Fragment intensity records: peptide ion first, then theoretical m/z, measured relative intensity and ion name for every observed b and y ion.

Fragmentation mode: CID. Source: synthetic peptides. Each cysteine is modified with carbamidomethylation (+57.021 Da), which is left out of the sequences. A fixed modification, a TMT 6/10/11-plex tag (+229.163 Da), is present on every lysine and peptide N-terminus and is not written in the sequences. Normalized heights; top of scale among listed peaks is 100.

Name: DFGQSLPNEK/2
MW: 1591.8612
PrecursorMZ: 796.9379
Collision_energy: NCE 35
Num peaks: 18
345.197 15 b1
376.276 14 y1
492.266 7 b2
505.318 5 y2
549.287 6 b3
619.361 3 y3
677.346 21 b4
716.414 100 y4
764.378 31 b5
829.498 13 y5
877.462 43 b6
916.530 21 y6
974.514 1 b7
1044.589 3 y7
1088.557 4 b8
1101.610 13 y8
1217.600 10 b9
1248.679 11 y9

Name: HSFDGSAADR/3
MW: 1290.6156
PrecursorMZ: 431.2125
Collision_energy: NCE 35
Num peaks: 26
175.119 14 y1
184.118 2 b1^2
216.614 2 y4^2
227.634 7 b2^2
260.130 2 y5^2
290.146 5 y2
301.168 20 b3^2
358.682 100 b4^2
361.183 31 y3
367.229 21 b1
387.193 23 b5^2
419.688 70 y8^2
432.220 3 y4
454.261 24 b2
463.204 2 y9^2
466.227 6 b7^2
501.746 3 b8^2
519.252 17 y5
559.259 8 b9^2
576.274 45 y6
601.330 6 b3
691.301 42 y7
716.357 5 b4
773.378 2 b5
838.369 1 y8
860.410 1 b6

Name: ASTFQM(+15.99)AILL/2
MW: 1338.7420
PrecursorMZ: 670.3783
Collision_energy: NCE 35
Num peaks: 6
245.186 33 y2
301.207 8 b1
576.343 8 y5
764.414 8 b5
982.487 33 b7
1095.571 100 b8

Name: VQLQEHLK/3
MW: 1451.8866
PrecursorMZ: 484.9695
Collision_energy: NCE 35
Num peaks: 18
188.642 2 y1^2
313.713 32 y3^2
329.239 4 b1
376.276 68 y1
378.234 7 y4^2
442.264 11 y5^2
457.297 20 b2
489.360 21 y2
498.806 5 y6^2
539.316 30 b7^2
562.835 100 y7^2
570.381 18 b3
626.419 33 y3
698.440 25 b4
755.461 7 y4
827.482 29 b5
964.541 1 b6
1124.662 1 y7

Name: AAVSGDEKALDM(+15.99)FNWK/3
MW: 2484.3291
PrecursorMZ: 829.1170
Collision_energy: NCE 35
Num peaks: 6
608.851 6 b8^2
700.911 6 b10^2
730.393 24 b6
758.425 100 b11^2
878.479 18 y10^2
970.502 18 y5

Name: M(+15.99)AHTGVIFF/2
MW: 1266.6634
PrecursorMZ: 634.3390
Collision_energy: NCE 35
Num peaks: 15
313.155 5 y2
343.678 2 b4^2
372.189 10 b5^2
421.723 72 b6^2
426.239 2 y3
446.240 10 y8^2
478.265 100 b7^2
551.799 60 b8^2
585.302 7 b3
683.376 1 y6
686.349 2 b4
743.371 1 b5
842.439 13 b6
891.472 2 y8
955.523 8 b7

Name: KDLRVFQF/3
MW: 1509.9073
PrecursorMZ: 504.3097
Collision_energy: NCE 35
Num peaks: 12
166.086 4 y1
294.145 5 y2
351.731 100 b2^2
408.273 4 b3^2
441.213 4 y3
486.324 7 b4^2
535.858 2 b5^2
587.428 7 b1
609.392 15 b6^2
673.421 18 b7^2
702.455 4 b2
809.467 36 y6

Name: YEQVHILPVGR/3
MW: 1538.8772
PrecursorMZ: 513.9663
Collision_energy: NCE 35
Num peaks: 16
175.119 2 y1
393.234 2 b1
396.248 25 y7^2
428.262 61 y4
443.735 100 b5^2
445.782 2 y8^2
500.277 33 b6^2
522.276 5 b2
541.346 73 y5
556.819 17 b7^2
650.335 19 b3
654.430 68 y6
683.390 3 b10^2
749.403 60 b4
791.489 10 y7
886.462 4 b5

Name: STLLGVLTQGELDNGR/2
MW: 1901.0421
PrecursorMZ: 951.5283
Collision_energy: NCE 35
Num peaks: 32
317.202 10 b1
346.183 48 y3
418.250 30 b2
444.712 2 y8^2
461.210 6 y4
531.334 56 b3
574.294 22 y5
601.312 1 y11^2
644.418 60 b4
686.365 1 y13^2
701.440 70 b5
703.337 6 y6
742.907 4 y14^2
760.358 30 y7
800.508 76 b6
888.417 11 y8
913.592 52 b7
989.465 47 y9
1014.640 18 b8
1102.549 69 y10
1142.698 14 b9
1199.720 6 b10
1201.617 18 y11
1258.639 100 y12
1328.762 20 b11
1371.723 39 y13
1441.846 7 b12
1484.807 13 y14
1556.873 44 b13
1585.854 12 y15
1670.916 2 b14
1727.938 5 b15

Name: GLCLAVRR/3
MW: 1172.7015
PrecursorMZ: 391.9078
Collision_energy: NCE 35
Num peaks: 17
175.119 49 y1
215.648 4 y3^2
251.166 11 y4^2
287.192 7 b1
307.708 11 y5^2
331.220 10 y2
387.724 1 y6^2
400.276 28 b2
430.288 21 y3
444.266 4 y7^2
500.302 100 b7^2
501.326 39 y4
560.306 62 b3
614.410 3 y5
673.390 21 b4
744.428 11 b5
843.496 6 b6

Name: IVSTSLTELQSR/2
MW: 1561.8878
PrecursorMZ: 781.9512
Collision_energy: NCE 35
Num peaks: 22
262.151 2 y2
343.254 47 b1
390.210 3 y3
442.323 35 b2
503.294 44 y4
529.355 26 b3
610.828 1 y11^2
630.402 17 b4
632.336 5 y5
717.434 19 b5
733.384 14 y6
830.518 15 b6
846.468 12 y7
931.566 14 b7
933.500 33 y8
1034.548 40 y9
1060.609 53 b8
1121.580 76 y10
1173.693 19 b9
1220.648 100 y11
1301.751 11 b10
1388.783 9 b11

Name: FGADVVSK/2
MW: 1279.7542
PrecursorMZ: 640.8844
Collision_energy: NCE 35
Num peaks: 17
331.226 2 y4^2
376.276 14 y1
377.239 15 b1
388.739 1 y5^2
434.260 8 b2
452.769 2 y7^2
463.308 34 y2
505.297 13 b3
562.376 32 y3
620.324 100 b4
661.445 75 y4
719.393 22 b5
776.472 15 y5
818.461 21 b6
847.509 6 y6
904.530 30 y7
905.493 18 b7